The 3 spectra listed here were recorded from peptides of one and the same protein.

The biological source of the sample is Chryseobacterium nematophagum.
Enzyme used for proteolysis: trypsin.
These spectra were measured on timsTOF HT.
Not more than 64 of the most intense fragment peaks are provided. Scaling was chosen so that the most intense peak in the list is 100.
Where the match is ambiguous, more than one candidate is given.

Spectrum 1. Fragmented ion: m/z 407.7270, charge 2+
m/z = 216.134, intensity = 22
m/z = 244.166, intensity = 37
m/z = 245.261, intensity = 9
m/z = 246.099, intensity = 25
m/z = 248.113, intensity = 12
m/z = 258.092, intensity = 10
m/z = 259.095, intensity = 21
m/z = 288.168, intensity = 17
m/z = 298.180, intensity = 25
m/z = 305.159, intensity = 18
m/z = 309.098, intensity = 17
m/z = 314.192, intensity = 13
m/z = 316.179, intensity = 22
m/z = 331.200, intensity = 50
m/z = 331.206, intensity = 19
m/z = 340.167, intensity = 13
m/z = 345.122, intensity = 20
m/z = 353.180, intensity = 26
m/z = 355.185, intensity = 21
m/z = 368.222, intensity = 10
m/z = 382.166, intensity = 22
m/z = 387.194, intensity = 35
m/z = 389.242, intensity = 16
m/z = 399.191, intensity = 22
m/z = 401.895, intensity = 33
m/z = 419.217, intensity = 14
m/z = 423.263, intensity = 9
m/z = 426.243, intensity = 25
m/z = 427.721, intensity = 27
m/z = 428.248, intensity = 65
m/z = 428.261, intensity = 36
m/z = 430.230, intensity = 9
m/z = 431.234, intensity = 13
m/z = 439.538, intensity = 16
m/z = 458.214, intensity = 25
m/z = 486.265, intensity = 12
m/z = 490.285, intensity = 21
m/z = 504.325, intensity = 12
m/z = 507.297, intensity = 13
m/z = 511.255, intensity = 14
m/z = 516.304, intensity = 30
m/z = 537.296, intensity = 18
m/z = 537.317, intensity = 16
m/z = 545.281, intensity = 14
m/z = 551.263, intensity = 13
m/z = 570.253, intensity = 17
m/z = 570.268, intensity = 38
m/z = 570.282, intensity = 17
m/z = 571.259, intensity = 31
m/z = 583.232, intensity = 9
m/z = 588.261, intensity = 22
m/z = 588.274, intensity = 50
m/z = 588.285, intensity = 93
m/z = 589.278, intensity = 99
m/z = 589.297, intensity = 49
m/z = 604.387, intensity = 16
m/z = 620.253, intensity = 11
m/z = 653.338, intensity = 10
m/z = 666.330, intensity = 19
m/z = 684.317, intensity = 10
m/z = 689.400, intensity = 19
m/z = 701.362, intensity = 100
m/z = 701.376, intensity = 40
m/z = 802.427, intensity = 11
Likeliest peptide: LLC[Carbamidomethyl]PSPK (confidence 0.99)
Ion assignments:
m/z = 216.134, intensity = 22, ion = ?
m/z = 244.166, intensity = 37, ion = y2
m/z = 245.261, intensity = 9, ion = ?
m/z = 246.099, intensity = 25, ion = ?
m/z = 248.113, intensity = 12, ion = ?
m/z = 258.092, intensity = 10, ion = ?
m/z = 259.095, intensity = 21, ion = ?
m/z = 288.168, intensity = 17, ion = ?
m/z = 298.180, intensity = 25, ion = ?
m/z = 305.159, intensity = 18, ion = ?
m/z = 309.098, intensity = 17, ion = ?
m/z = 314.192, intensity = 13, ion = ?
m/z = 316.179, intensity = 22, ion = ?
m/z = 331.200, intensity = 50, ion = y3
m/z = 331.206, intensity = 19, ion = ?
m/z = 340.167, intensity = 13, ion = ?
m/z = 345.122, intensity = 20, ion = internal-C[Carbamidomethyl]PS
m/z = 353.180, intensity = 26, ion = ?
m/z = 355.185, intensity = 21, ion = ?
m/z = 368.222, intensity = 10, ion = ?
m/z = 382.166, intensity = 22, ion = ?
m/z = 387.194, intensity = 35, ion = ?
m/z = 389.242, intensity = 16, ion = ?
m/z = 399.191, intensity = 22, ion = ?
m/z = 401.895, intensity = 33, ion = ?
m/z = 419.217, intensity = 14, ion = ?
m/z = 423.263, intensity = 9, ion = ?
m/z = 426.243, intensity = 25, ion = ?
m/z = 427.721, intensity = 27, ion = ?
m/z = 428.248, intensity = 65, ion = y4
m/z = 428.261, intensity = 36, ion = ?
m/z = 430.230, intensity = 9, ion = ?
m/z = 431.234, intensity = 13, ion = ?
m/z = 439.538, intensity = 16, ion = ?
m/z = 458.214, intensity = 25, ion = ?
m/z = 486.265, intensity = 12, ion = ?
m/z = 490.285, intensity = 21, ion = ?
m/z = 504.325, intensity = 12, ion = ?
m/z = 507.297, intensity = 13, ion = ?
m/z = 511.255, intensity = 14, ion = ?
m/z = 516.304, intensity = 30, ion = ?
m/z = 537.296, intensity = 18, ion = ?
m/z = 537.317, intensity = 16, ion = ?
m/z = 545.281, intensity = 14, ion = ?
m/z = 551.263, intensity = 13, ion = ?
m/z = 570.253, intensity = 17, ion = ?
m/z = 570.268, intensity = 38, ion = y5-H2O
m/z = 570.282, intensity = 17, ion = ?
m/z = 571.259, intensity = 31, ion = y5-NH3
m/z = 583.232, intensity = 9, ion = ?
m/z = 588.261, intensity = 22, ion = ?
m/z = 588.274, intensity = 50, ion = ?
m/z = 588.285, intensity = 93, ion = y5
m/z = 589.278, intensity = 99, ion = ?
m/z = 589.297, intensity = 49, ion = ?
m/z = 604.387, intensity = 16, ion = ?
m/z = 620.253, intensity = 11, ion = ?
m/z = 653.338, intensity = 10, ion = ?
m/z = 666.330, intensity = 19, ion = ?
m/z = 684.317, intensity = 10, ion = ?
m/z = 689.400, intensity = 19, ion = ?
m/z = 701.362, intensity = 100, ion = y6
m/z = 701.376, intensity = 40, ion = ?
m/z = 802.427, intensity = 11, ion = ?

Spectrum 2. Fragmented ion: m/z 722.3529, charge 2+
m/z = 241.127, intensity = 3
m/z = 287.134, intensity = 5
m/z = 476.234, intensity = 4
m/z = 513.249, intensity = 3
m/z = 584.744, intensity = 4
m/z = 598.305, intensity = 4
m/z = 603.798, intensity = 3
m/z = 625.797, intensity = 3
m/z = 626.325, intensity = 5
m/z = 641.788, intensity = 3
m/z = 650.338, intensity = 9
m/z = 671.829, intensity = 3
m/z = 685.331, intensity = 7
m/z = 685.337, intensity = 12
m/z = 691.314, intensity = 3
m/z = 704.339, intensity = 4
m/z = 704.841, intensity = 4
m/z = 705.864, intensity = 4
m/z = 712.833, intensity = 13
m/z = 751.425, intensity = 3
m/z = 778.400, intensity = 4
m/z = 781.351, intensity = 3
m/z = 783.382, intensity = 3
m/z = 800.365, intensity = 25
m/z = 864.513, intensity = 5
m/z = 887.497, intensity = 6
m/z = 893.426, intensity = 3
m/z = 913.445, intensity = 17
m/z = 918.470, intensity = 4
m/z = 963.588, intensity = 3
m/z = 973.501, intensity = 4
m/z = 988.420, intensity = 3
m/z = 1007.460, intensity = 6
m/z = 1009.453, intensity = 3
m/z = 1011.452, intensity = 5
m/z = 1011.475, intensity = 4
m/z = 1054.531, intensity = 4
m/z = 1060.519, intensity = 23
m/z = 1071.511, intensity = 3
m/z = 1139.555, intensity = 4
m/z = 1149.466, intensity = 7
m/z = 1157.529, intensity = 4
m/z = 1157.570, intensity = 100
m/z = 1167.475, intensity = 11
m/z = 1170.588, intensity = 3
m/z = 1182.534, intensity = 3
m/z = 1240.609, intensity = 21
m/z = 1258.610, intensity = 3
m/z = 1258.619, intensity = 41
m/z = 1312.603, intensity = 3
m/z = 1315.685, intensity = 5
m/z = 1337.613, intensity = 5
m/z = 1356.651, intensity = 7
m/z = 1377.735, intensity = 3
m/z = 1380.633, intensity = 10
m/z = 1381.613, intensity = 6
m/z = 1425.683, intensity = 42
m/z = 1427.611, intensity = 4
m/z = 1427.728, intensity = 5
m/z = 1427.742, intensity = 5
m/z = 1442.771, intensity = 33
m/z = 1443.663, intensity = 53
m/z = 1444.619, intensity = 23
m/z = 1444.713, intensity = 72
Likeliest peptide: ANTPFIDSC[Carbamidomethyl]YKK (confidence 0.99)
Ion assignments:
m/z = 241.127, intensity = 3, ion = ?
m/z = 287.134, intensity = 5, ion = b3
m/z = 476.234, intensity = 4, ion = ?
m/z = 513.249, intensity = 3, ion = b5-H2O
m/z = 584.744, intensity = 4, ion = ?
m/z = 598.305, intensity = 4, ion = y4
m/z = 603.798, intensity = 3, ion = ?
m/z = 625.797, intensity = 3, ion = ?
m/z = 626.325, intensity = 5, ion = b6-H2O
m/z = 641.788, intensity = 3, ion = ?
m/z = 650.338, intensity = 9, ion = ?
m/z = 671.829, intensity = 3, ion = ?
m/z = 685.331, intensity = 7, ion = y5
m/z = 685.337, intensity = 12, ion = ?
m/z = 691.314, intensity = 3, ion = ?
m/z = 704.339, intensity = 4, ion = ?
m/z = 704.841, intensity = 4, ion = ?
m/z = 705.864, intensity = 4, ion = ?
m/z = 712.833, intensity = 13, ion = ?
m/z = 751.425, intensity = 3, ion = ?
m/z = 778.400, intensity = 4, ion = ?
m/z = 781.351, intensity = 3, ion = ?
m/z = 783.382, intensity = 3, ion = ?
m/z = 800.365, intensity = 25, ion = y6
m/z = 864.513, intensity = 5, ion = ?
m/z = 887.497, intensity = 6, ion = ?
m/z = 893.426, intensity = 3, ion = ?
m/z = 913.445, intensity = 17, ion = y7
m/z = 918.470, intensity = 4, ion = ?
m/z = 963.588, intensity = 3, ion = ?
m/z = 973.501, intensity = 4, ion = ?
m/z = 988.420, intensity = 3, ion = b9-H2O
m/z = 1007.460, intensity = 6, ion = ?
m/z = 1009.453, intensity = 3, ion = ?
m/z = 1011.452, intensity = 5, ion = ?
m/z = 1011.475, intensity = 4, ion = ?
m/z = 1054.531, intensity = 4, ion = ?
m/z = 1060.519, intensity = 23, ion = y8
m/z = 1071.511, intensity = 3, ion = ?
m/z = 1139.555, intensity = 4, ion = y9-H2O
m/z = 1149.466, intensity = 7, ion = ?
m/z = 1157.529, intensity = 4, ion = ?
m/z = 1157.570, intensity = 100, ion = y9
m/z = 1167.475, intensity = 11, ion = ?
m/z = 1170.588, intensity = 3, ion = ?
m/z = 1182.534, intensity = 3, ion = ?
m/z = 1240.609, intensity = 21, ion = y10-H2O
m/z = 1258.610, intensity = 3, ion = y10
m/z = 1258.619, intensity = 41, ion = ?
m/z = 1312.603, intensity = 3, ion = ?
m/z = 1315.685, intensity = 5, ion = ?
m/z = 1337.613, intensity = 5, ion = ?
m/z = 1356.651, intensity = 7, ion = ?
m/z = 1377.735, intensity = 3, ion = ?
m/z = 1380.633, intensity = 10, ion = ?
m/z = 1381.613, intensity = 6, ion = ?
m/z = 1425.683, intensity = 42, ion = ?
m/z = 1427.611, intensity = 4, ion = ?
m/z = 1427.728, intensity = 5, ion = ?
m/z = 1427.742, intensity = 5, ion = ?
m/z = 1442.771, intensity = 33, ion = ?
m/z = 1443.663, intensity = 53, ion = ?
m/z = 1444.619, intensity = 23, ion = ?
m/z = 1444.713, intensity = 72, ion = ?

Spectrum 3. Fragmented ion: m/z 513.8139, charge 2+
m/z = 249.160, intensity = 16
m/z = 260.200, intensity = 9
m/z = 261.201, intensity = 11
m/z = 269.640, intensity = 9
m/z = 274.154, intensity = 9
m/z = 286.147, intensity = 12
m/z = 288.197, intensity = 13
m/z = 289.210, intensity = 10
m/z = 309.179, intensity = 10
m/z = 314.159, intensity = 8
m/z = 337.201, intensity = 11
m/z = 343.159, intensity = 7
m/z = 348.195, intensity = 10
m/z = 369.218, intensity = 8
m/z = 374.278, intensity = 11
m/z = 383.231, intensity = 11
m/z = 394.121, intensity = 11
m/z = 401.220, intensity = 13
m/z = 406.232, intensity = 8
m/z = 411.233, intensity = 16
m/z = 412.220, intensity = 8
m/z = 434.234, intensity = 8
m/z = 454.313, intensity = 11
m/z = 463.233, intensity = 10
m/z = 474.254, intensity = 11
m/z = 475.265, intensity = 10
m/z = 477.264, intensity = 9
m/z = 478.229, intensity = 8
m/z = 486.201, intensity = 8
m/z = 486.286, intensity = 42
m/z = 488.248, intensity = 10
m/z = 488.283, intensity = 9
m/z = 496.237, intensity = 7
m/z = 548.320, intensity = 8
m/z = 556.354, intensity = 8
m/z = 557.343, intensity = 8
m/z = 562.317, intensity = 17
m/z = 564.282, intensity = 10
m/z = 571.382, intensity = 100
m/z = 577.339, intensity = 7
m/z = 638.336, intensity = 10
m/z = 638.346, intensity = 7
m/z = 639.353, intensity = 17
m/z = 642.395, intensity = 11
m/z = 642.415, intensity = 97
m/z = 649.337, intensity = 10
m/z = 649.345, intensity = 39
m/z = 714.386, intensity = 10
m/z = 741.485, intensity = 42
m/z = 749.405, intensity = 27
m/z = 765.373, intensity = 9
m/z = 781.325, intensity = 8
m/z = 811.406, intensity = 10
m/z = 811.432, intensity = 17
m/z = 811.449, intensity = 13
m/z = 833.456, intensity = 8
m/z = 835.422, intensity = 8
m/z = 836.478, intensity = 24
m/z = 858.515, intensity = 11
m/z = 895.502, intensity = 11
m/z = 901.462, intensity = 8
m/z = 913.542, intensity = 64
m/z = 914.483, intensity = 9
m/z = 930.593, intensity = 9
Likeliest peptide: LGDVAPTILK (confidence 0.99)
Ion assignments:
m/z = 249.160, intensity = 16, ion = ?
m/z = 260.200, intensity = 9, ion = y2
m/z = 261.201, intensity = 11, ion = ?
m/z = 269.640, intensity = 9, ion = ?
m/z = 274.154, intensity = 9, ion = ?
m/z = 286.147, intensity = 12, ion = ?
m/z = 288.197, intensity = 13, ion = ?
m/z = 289.210, intensity = 10, ion = ?
m/z = 309.179, intensity = 10, ion = ?
m/z = 314.159, intensity = 8, ion = ?
m/z = 337.201, intensity = 11, ion = ?
m/z = 343.159, intensity = 7, ion = internal-GDVA
m/z = 348.195, intensity = 10, ion = ?
m/z = 369.218, intensity = 8, ion = ?
m/z = 374.278, intensity = 11, ion = ?
m/z = 383.231, intensity = 11, ion = internal-APTI
m/z = 394.121, intensity = 11, ion = ?
m/z = 401.220, intensity = 13, ion = ?
m/z = 406.232, intensity = 8, ion = ?
m/z = 411.233, intensity = 16, ion = ?
m/z = 412.220, intensity = 8, ion = ?
m/z = 434.234, intensity = 8, ion = ?
m/z = 454.313, intensity = 11, ion = ?
m/z = 463.233, intensity = 10, ion = ?
m/z = 474.254, intensity = 11, ion = ?
m/z = 475.265, intensity = 10, ion = ?
m/z = 477.264, intensity = 9, ion = ?
m/z = 478.229, intensity = 8, ion = ?
m/z = 486.201, intensity = 8, ion = ?
m/z = 486.286, intensity = 42, ion = ?
m/z = 488.248, intensity = 10, ion = ?
m/z = 488.283, intensity = 9, ion = ?
m/z = 496.237, intensity = 7, ion = ?
m/z = 548.320, intensity = 8, ion = ?
m/z = 556.354, intensity = 8, ion = ?
m/z = 557.343, intensity = 8, ion = ?
m/z = 562.317, intensity = 17, ion = ?
m/z = 564.282, intensity = 10, ion = ?
m/z = 571.382, intensity = 100, ion = y5
m/z = 577.339, intensity = 7, ion = ?
m/z = 638.336, intensity = 10, ion = ?
m/z = 638.346, intensity = 7, ion = ?
m/z = 639.353, intensity = 17, ion = ?
m/z = 642.395, intensity = 11, ion = ?
m/z = 642.415, intensity = 97, ion = y6
m/z = 649.337, intensity = 10, ion = ?
m/z = 649.345, intensity = 39, ion = ?
m/z = 714.386, intensity = 10, ion = ?
m/z = 741.485, intensity = 42, ion = y7
m/z = 749.405, intensity = 27, ion = b8-H2O
m/z = 765.373, intensity = 9, ion = ?
m/z = 781.325, intensity = 8, ion = ?
m/z = 811.406, intensity = 10, ion = ?
m/z = 811.432, intensity = 17, ion = ?
m/z = 811.449, intensity = 13, ion = ?
m/z = 833.456, intensity = 8, ion = ?
m/z = 835.422, intensity = 8, ion = ?
m/z = 836.478, intensity = 24, ion = ?
m/z = 858.515, intensity = 11, ion = ?
m/z = 895.502, intensity = 11, ion = ?
m/z = 901.462, intensity = 8, ion = ?
m/z = 913.542, intensity = 64, ion = y9
m/z = 914.483, intensity = 9, ion = ?
m/z = 930.593, intensity = 9, ion = ?

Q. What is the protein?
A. 2,3-bisphosphoglycerate-independent phosphoglycerate mutase (gpmI, A0A3M7TFB7).

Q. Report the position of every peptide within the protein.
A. ANTPFIDSCYKK (27-38), LLCPSPK (359-365), LGDVAPTILK (487-496).

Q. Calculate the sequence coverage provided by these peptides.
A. 6% of the protein: 29 of 513 residues.